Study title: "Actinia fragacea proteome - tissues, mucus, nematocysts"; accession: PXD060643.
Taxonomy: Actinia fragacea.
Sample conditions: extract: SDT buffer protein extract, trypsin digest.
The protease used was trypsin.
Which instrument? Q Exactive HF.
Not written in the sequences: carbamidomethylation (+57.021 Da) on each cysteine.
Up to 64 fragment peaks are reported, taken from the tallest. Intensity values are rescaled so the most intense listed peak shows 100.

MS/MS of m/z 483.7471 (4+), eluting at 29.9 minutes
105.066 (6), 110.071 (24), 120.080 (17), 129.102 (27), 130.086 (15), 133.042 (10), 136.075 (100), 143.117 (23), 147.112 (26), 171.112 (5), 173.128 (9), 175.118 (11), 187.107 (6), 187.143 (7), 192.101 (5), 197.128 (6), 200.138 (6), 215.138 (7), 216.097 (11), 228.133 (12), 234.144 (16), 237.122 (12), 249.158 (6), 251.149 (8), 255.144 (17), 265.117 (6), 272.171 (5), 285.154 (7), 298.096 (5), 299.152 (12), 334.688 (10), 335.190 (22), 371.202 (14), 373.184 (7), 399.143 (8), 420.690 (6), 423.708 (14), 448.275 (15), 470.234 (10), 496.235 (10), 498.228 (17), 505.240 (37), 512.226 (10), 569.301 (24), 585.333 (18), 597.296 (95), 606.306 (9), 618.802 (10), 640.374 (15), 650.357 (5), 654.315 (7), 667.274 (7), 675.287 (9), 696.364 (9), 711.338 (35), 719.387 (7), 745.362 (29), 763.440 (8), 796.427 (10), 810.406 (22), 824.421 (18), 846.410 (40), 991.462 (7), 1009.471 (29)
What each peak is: 110.071 (immonium H), 129.102 (y1-H2O), 130.086 (y1-NH3), 133.042 (immonium C(cam)), 136.075 (immonium Y), 143.117 (int GI-CO), 147.112 (y1), 171.112 (int GI), 187.107 (a2), 187.143 (int LT-CO), 197.128 (int LT-H2O), 215.138 (int LT), 228.133 (int GGI), 234.144 (y2), 237.122 (int YT-CO), 251.149 (int HL), 265.117 (int YT), 298.096 (int CH), 299.152 (b5 2+), 335.190 (y3), 371.202 (b3), 373.184 (y6 2+), 399.143 (int TCH), 423.708 (y7 2+), 448.275 (y4), 496.235 (y8-H2O 2+), 498.228 (int DRPE), 505.240 (y8 2+), 512.226 (int TCHL), 569.301 (a5), 585.333 (y5), 597.296 (b5), 618.802 (y11 2+), 696.364 (b6), 745.362 (y6), 810.406 (b8), 846.410 (y7), 991.462 (y8-H2O), 1009.471 (y8)
Best candidate: VDRPEVGGIYTCHLTSK (99%)
Elemental formula: C83H134N24O27S; Share of listed intensity explained: 75%; Bonds covered: 12 of 16; Protein: Uncharacterized protein LOC116305851 isoform X1 (LOC116305851, A0A6P8IWC8); Peptide ends: one end was not made by the enzyme